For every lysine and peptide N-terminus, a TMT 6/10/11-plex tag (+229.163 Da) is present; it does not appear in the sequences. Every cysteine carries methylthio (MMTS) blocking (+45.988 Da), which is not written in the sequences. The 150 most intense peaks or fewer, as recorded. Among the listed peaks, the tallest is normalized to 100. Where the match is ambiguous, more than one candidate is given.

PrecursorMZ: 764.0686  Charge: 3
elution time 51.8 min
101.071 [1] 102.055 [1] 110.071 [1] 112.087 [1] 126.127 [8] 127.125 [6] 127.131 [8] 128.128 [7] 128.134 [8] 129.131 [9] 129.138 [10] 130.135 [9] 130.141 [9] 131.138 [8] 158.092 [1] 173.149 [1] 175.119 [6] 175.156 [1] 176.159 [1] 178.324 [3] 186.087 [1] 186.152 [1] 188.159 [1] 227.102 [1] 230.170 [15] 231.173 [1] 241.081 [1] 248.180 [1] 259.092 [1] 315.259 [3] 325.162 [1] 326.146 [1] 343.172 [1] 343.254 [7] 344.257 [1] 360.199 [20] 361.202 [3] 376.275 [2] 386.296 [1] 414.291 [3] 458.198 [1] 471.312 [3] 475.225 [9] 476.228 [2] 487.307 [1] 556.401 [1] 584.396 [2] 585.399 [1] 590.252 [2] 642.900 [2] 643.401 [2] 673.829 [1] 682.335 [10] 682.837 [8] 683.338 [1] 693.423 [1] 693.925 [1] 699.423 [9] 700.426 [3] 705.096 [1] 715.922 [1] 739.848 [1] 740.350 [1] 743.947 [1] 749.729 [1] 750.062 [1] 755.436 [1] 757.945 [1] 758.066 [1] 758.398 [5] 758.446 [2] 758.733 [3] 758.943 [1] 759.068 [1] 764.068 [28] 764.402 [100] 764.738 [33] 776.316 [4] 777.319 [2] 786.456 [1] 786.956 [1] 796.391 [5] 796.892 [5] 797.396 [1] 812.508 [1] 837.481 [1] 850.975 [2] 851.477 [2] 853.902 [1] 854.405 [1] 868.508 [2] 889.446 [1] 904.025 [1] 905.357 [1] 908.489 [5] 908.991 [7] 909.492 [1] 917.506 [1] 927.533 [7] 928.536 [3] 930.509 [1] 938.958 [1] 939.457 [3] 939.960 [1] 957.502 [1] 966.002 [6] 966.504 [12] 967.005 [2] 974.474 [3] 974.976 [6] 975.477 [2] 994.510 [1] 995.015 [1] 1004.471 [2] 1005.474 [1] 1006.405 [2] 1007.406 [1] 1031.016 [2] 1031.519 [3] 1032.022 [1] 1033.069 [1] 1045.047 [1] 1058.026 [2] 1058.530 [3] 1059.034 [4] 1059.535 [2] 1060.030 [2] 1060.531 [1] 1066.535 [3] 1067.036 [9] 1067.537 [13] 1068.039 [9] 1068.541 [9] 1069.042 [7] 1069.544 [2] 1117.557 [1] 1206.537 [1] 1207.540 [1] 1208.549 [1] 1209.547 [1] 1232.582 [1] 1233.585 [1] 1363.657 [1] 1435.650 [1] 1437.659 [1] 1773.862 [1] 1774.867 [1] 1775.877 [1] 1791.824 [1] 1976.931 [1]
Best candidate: LAGLDIN(+0.98)KTEGEDDGQR (99%)
Modifications: deamidation on N7; Monoisotopic mass: 2289.1854 Da; Precursor mass error: -0.6 ppm; Share of listed intensity explained: 57%; Backbone bonds with an ion: 16 of 16; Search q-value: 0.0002
Fragment assignments:
  175.12 y1
  360.20 y3
  475.23 y4
  590.25 y5
  776.32 y7
  905.36 y8
  1006.41 y9
  1363.66 y10
  682.34 y10++
  739.85 y11++
  796.39 y12++
  853.90 y13++
  938.96 y15++
  974.47 y16++
  343.25 b1
  414.29 b2
  471.31 b3
  584.40 b4
  699.42 b5
  812.51 b6
  927.53 b7
  642.90 b8++
  693.42 b9++
  757.95 b10++
  786.46 b11++
  850.98 b12++
  908.49 b13++
  966.00 b14++
  994.51 b15++
  158.09 y1-NH3
  343.17 y3-NH3
  458.20 y4-NH3
  315.26 a1
  386.30 a2
  556.40 a4
  758.07 precursor-H2O+++
  758.40 precursor-NH3+++
  764.07 precursor+++
  186.09 int GQ
  101.07 Imm-Q
  102.06 Imm-E
  112.09 Imm-R-NH3
  230.17 cleaved tag
  126.13 tag reporter
  127.13 tag reporter
  127.13 tag reporter
  128.13 tag reporter
  128.13 tag reporter
  129.13 tag reporter
  129.14 tag reporter
  130.14 tag reporter
  130.14 tag reporter
  131.14 tag reporter
  231.17 cleaved tag isotope
  344.26 b1 isotope
  361.20 y3 isotope
  476.23 y4 isotope
  585.40 b4 isotope
  643.40 b8++ isotope
  682.84 y10++ isotope
  683.34 y10++ 2nd isotope
  693.93 b9++ isotope
  700.43 b5 isotope
  740.35 y11++ isotope
  758.45 b10++ isotope
  758.73 precursor-NH3+++ isotope
  758.94 b10++ 2nd isotope
  759.07 precursor-NH3+++ 2nd isotope
  777.32 y7 isotope
  786.96 b11++ isotope
  796.89 y12++ isotope
  797.40 y12++ 2nd isotope
  851.48 b12++ isotope
  854.41 y13++ isotope
  908.99 b13++ isotope
  909.49 b13++ 2nd isotope
  928.54 b7 isotope
  966.50 b14++ isotope
  967.01 b14++ 2nd isotope
  974.98 y16++ isotope
  975.48 y16++ 2nd isotope
  995.02 b15++ isotope
  1007.41 y9 isotope

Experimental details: The sample was prepared from Mus musculus. Recorded for this sample: strain: C57BL/6J; material: quadriceps muscle; extract: TiO2 phosphopeptide enrichment (acetyl-lysine flow-through); sex: female; mixed groups: young, aged, aged + Corylin, pooled reference. Proteins were proteolysed with trypsin. The experiment used Orbitrap Fusion Lumos as its mass spectrometer.